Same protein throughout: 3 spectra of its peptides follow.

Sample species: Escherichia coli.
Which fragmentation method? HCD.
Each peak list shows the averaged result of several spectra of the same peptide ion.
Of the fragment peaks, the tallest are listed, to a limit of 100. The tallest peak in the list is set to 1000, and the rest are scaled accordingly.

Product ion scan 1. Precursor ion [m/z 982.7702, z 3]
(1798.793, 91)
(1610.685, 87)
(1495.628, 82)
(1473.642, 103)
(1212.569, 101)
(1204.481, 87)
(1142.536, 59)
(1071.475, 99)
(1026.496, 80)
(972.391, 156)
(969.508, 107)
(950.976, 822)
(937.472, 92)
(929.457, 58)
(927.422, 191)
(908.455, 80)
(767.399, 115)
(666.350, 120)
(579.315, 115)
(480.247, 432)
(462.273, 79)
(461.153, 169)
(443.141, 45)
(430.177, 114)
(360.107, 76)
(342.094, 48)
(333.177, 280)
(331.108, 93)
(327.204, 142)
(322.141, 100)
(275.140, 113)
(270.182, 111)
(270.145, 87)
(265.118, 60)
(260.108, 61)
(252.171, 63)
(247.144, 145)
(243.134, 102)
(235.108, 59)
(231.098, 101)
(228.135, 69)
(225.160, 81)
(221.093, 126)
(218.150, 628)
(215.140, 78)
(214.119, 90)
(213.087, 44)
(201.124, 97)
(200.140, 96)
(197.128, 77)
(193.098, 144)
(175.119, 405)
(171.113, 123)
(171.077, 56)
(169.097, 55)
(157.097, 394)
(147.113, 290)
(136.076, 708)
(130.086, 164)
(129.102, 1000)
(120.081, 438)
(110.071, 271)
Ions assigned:
  147.113 y1 +K
  218.150 y2 +A
  333.177 y3 +D
  480.247 y4 +F
  579.315 y5 +V
  666.350 y6 +S
  767.399 y7 +T
  927.422 y8 +C[Carbamidomethyl]
  1026.496 y9 +V
  1212.569 y11 +GE
  157.097 b2 +GV
  270.182 b3 +L
  327.204 b4 +G
  972.391 b9
  1071.475 b10 +V
  1473.642 b14
  130.086 y1-NH3
  200.140 y2-H2O
  201.124 y2-NH3
  252.171 b3-H2O
  129.102 a2
  171.113 int. LG
  193.098 int. GY-CO
  213.087 int. TE-H2O
  221.093 int. GY
  231.098 int. TE
  247.144 int. VF
  260.108 int. VC[Carbamidomethyl]
  265.118 int. YT
  322.141 int. GYT
  120.081 imm(F)
  136.076 imm(Y)
Shortlist: {"GVLGYTEDDVVSTDFNGEVC[Carbamidomethyl]TSVFDAK and a sodium ion in place of a proton (+21.982 Da), position not fixed by the fragments": 0.99}

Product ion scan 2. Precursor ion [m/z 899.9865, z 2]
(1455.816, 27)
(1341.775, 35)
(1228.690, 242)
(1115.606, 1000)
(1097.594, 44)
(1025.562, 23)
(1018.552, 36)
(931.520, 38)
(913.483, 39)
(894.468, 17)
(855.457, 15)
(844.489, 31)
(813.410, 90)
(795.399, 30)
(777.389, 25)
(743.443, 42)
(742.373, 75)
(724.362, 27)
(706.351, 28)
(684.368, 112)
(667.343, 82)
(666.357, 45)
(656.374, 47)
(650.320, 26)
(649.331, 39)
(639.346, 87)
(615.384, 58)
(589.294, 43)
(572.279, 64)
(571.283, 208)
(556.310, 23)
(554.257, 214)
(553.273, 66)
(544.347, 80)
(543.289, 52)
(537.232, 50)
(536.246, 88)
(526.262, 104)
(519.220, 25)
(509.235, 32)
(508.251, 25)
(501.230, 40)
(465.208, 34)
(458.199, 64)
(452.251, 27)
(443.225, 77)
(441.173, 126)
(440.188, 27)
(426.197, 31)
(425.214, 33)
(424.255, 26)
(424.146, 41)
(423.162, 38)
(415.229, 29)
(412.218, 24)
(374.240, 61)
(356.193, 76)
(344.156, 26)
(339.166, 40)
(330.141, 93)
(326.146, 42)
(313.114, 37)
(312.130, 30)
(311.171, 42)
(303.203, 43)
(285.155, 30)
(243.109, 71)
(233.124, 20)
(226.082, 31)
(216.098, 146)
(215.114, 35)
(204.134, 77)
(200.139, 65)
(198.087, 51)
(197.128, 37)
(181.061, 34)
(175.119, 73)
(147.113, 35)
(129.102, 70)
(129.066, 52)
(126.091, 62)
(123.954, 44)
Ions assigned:
  147.113 y1 +K
  204.134 y2 +G
  303.203 y3 +V
  374.240 y4 +A
  544.347 y5 +K[Acetyl]
  615.384 y6 +A
  743.443 y8 +GA
  844.489 y9 +T
  931.520 y10 +S
  1018.552 y11 +S
  1115.606 y12 +P
  1228.690 y13 +I
  1341.775 y14 +I
  1455.816 y15 +N
  129.066 b2 +GA
  216.098 b3 +S
  344.156 b4 +Q
  458.199 b5 +N
  571.283 b6 +I
  684.368 b7 +I
  129.102 y1-H2O
  1097.594 y12-H2O
  198.087 b3-H2O
  326.146 b4-H2O
  440.188 b5-H2O
  441.173 b5-NH3
  553.273 b6-H2O
  554.257 b6-NH3
  666.357 b7-H2O
  667.343 b7-NH3
  543.289 a6
  656.374 a7
  215.114 int. QN-CO
  243.109 int. QN
  312.130 int. SQN-H2O
  330.141 int. SQN
  356.193 int. QNI
  443.225 int. SQNI
  501.230 int. PSSTGA
  126.091 imm(K(ac)-NH3)
  572.279 b6 isotope
Shortlist: {"GASQNIIPSSTGAAK[Acetyl]AVGK": 0.99}

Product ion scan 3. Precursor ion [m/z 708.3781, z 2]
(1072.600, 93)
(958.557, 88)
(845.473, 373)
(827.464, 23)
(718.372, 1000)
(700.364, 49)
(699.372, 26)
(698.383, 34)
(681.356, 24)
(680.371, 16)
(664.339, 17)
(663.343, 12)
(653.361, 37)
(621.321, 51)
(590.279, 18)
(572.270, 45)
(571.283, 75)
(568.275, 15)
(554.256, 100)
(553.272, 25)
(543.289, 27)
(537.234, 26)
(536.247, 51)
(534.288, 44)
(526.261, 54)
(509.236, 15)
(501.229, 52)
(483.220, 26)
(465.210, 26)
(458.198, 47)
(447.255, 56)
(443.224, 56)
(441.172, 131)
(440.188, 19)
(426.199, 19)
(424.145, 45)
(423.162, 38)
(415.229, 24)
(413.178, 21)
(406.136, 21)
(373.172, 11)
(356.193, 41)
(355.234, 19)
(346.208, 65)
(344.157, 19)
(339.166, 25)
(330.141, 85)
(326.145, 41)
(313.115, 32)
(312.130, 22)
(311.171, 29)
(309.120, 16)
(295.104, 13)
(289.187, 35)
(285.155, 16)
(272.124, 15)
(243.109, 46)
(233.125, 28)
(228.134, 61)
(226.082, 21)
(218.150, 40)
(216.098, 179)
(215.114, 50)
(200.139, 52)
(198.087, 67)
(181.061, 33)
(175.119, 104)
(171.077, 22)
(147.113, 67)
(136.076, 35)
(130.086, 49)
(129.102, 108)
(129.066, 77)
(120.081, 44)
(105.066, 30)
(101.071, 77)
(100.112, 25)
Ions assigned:
  147.113 y1 +K
  218.150 y2 +A
  289.187 y3 +A
  346.208 y4 +G
  447.255 y5 +T
  534.288 y6 +S
  621.321 y7 +S
  718.372 y8 +P
  845.473 y9 +I[Methyl]
  958.557 y10 +I
  1072.600 y11 +N
  129.066 b2 +GA
  216.098 b3 +S
  344.157 b4 +Q
  458.198 b5 +N
  571.283 b6 +I
  698.383 b7 +I[Methyl]
  129.102 y1-H2O
  130.086 y1-NH3
  200.139 y2-H2O
  700.364 y8-H2O
  827.464 y9-H2O
  198.087 b3-H2O
  326.145 b4-H2O
  440.188 b5-H2O
  441.172 b5-NH3
  553.272 b6-H2O
  554.256 b6-NH3
  680.371 b7-H2O
  681.356 b7-NH3
  101.071 a2
  543.289 a6
  699.372 precursor-H2O++
  215.114 int. QN-CO
  228.134 int. NI
  243.109 int. QN
  272.124 int. PSS
  312.130 int. SQN-H2O
  330.141 int. SQN
  355.234 int. NII[Methyl]
  356.193 int. QNI
  373.172 int. PSST
  443.224 int. SQNI
  501.229 int. PSSTGA
Shortlist: {"GASQNII[Methyl]PSSTGAAK": 0.99}

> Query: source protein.
Glyceraldehyde-3-phosphate dehydrogenase A (gapA, P0A9B2).

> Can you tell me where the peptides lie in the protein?
GASQNIIPSSTGAAK (199-213), GASQNIIPSSTGAAKAVGK (199-217), GVLGYTEDDVVSTDFNGEVCTSVFDAK (270-296).

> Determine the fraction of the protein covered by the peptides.
14% of the sequence (46 out of 331 residues).